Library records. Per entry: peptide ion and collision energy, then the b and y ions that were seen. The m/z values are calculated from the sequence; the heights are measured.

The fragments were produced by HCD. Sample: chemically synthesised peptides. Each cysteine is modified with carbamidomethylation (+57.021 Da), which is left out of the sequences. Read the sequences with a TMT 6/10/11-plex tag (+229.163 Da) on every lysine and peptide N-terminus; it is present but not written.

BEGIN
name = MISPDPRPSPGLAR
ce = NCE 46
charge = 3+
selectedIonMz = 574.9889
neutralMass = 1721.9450
175.119 ... 61 y1
246.156 ... 5 y2
257.161 ... 6 y5++
349.203 ... 1 y7++
359.240 ... 2 y3
361.211 ... 93 b1
416.262 ... 5 y4
427.254 ... 6 y8++
474.295 ... 35 b2
475.780 ... 54 y9++
513.314 ... 28 y5
561.327 ... 25 b3
600.346 ... 13 y6
658.380 ... 1 b4
697.399 ... 100 y7
773.406 ... 25 b5
END

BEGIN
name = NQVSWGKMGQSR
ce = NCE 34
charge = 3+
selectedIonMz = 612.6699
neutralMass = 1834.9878
175.119 ... 100 y1
344.213 ... 67 b1
472.272 ... 100 b2
571.340 ... 67 b3
629.869 ... 100 b7++
633.335 ... 67 y9++
658.372 ... 67 b4
682.869 ... 67 y10++
695.389 ... 33 b8++
746.898 ... 33 y11++
787.929 ... 33 b10++
831.445 ... 100 b11++
END

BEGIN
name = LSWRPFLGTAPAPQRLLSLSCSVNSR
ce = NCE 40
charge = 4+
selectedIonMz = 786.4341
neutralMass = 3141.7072
159.092 ... 11 Imm-W
175.119 ... 44 y1
262.151 ... 10 y2
343.254 ... 26 b1
376.194 ... 5 y3
386.737 ... 34 b4++
430.286 ... 26 b2
435.263 ... 3 b5++
475.262 ... 5 y4
508.798 ... 4 b6++
562.294 ... 12 y5
563.302 ... 2 y15+++
565.340 ... 3 b7++
593.850 ... 8 b8++
616.366 ... 18 b3
636.698 ... 14 b15+++
644.374 ... 28 b9++
674.393 ... 2 b16+++
679.893 ... 68 b10++
696.375 ... 6 y12++
712.088 ... 6 b17+++
722.325 ... 11 y6
728.419 ... 29 b11++
741.098 ... 14 b18+++
763.938 ... 100 b12++
772.467 ... 9 b4
778.793 ... 6 b19+++
807.804 ... 8 b20+++
808.930 ... 17 y14++
844.449 ... 8 y15++
861.147 ... 6 b21+++
876.493 ... 9 b14++
890.158 ... 10 b22+++
892.975 ... 53 y16++
922.441 ... 20 y8
928.494 ... 19 y17++
961.195 ... 6 b24+++
979.018 ... 11 y18++
990.206 ... 17 b25+++
1007.529 ... 52 y19++
1009.473 ... 53 y9
1064.071 ... 21 y20++
1111.144 ... 5 b18++
1122.557 ... 37 y10
1137.605 ... 10 y21++
1186.131 ... 61 y22++
1235.641 ... 31 y11
1287.741 ... 5 b9
1358.778 ... 10 b10
1526.868 ... 5 b12
END

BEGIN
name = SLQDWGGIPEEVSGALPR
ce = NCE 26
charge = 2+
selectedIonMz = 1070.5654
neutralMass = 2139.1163
272.172 ... 11 y2
317.202 ... 11 b1
430.286 ... 14 b2
513.314 ... 6 y5
558.345 ... 16 b3
600.346 ... 6 y6
673.372 ... 100 b4
699.415 ... 10 y7
828.457 ... 7 y8
859.451 ... 18 b5
916.473 ... 9 b6
973.494 ... 7 b7
1054.553 ... 63 y10
1086.578 ... 58 b8
1167.637 ... 5 y11
1224.658 ... 8 y12
1281.680 ... 13 y13
1312.673 ... 4 b10
1467.759 ... 26 y14
END

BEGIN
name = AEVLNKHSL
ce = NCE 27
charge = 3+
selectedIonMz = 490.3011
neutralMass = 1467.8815
110.071 ... 20 Imm-H
132.102 ... 2 y1
219.134 ... 13 y2
356.193 ... 18 y3
414.250 ... 6 y5++
430.250 ... 8 b2
470.793 ... 3 y6++
520.327 ... 4 y7++
529.318 ... 15 b3
557.355 ... 100 b6++
625.885 ... 25 b7++
642.402 ... 6 b4
713.451 ... 3 y4
756.445 ... 2 b5
827.494 ... 3 y5
END